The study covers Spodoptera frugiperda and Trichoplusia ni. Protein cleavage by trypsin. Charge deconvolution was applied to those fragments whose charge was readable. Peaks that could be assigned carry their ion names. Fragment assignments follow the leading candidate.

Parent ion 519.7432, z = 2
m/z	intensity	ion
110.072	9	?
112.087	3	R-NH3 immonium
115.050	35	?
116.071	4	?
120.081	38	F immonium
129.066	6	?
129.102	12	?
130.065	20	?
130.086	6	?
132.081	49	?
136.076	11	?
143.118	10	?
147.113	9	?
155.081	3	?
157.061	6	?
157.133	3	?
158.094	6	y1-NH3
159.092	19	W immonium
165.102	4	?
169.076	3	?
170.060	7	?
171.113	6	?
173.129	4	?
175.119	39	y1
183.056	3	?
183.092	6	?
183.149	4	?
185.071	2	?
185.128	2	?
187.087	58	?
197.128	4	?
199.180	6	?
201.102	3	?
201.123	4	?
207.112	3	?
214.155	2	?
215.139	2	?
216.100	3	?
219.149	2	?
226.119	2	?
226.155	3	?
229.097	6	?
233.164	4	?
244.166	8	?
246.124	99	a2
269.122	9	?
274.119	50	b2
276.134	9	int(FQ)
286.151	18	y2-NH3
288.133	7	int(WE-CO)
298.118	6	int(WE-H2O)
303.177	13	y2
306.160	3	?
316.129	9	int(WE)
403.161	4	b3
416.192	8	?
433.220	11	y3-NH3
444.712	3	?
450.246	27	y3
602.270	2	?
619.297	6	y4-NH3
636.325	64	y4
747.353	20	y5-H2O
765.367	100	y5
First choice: SWEWFQR
Probability correct: 0.99
Modifications: none; Monoisotopic mass: 1037.4719 Da; Mass error: -0.1 ppm; Explained intensity: 60%; Cleavages seen: 5 of 6; Taxon: Spodoptera frugiperda; Order not fixed by the main ion series: S1-W2